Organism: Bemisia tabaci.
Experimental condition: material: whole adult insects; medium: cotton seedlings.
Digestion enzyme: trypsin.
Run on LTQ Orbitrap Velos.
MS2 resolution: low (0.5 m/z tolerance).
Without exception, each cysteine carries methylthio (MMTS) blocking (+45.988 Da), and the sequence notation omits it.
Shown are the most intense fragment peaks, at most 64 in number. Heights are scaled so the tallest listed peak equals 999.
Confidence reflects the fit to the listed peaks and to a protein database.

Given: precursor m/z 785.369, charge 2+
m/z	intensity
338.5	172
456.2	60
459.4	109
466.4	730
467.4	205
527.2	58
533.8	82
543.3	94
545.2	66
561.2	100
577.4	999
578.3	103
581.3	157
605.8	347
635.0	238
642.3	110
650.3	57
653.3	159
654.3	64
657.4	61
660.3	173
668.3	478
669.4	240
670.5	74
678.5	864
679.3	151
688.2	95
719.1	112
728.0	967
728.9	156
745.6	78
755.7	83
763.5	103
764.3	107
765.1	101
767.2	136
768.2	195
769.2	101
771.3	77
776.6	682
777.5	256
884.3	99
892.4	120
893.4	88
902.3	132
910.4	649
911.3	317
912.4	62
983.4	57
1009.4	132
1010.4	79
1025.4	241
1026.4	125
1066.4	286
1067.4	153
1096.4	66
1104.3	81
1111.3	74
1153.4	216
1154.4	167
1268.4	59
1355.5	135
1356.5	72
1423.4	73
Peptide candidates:
1) DVSDSGVELSDYRK - secure
Formula: C65H104N18O27
Monoisotopic mass: 1568.7318 Da
Share of listed intensity explained: 73%
Bonds covered: 11 of 13
Taxon: Bemisia tabaci
Measured neutral mass: 1568.723 Da
Order not shown by the fragments: E8-L9, Y12-R13
Ion assignments: 466.4 is y3; 467.4 is y3 M+1; 533.8 is y9^2; 543.3 is b6-18; 561.2 is b6; 577.4 is y10^2; 581.3 is y4; 635.0 is y11^2; 642.3 is b7-18; 650.3 is y5-18; 660.3 is b7; 668.3 is y5; 669.4 is y5 M+1; 678.5 is y12^2; 728.0 is y13^2; 764.3 is y6-17; 771.3 is b8-18; 776.6 is p-18^2; 884.3 is b9-18; 892.4 is y7-18; 893.4 is y7-18 M+1; 902.3 is b9; 910.4 is y7; 911.3 is y7 M+1; 1009.4 is y8; 1010.4 is y8 M+1; 1066.4 is y9; 1067.4 is y9 M+1; 1104.3 is b11; 1153.4 is y10; 1154.4 is y10 M+1; 1268.4 is y11; 1355.5 is y12; 1356.5 is y12 M+1; 1423.4 is b13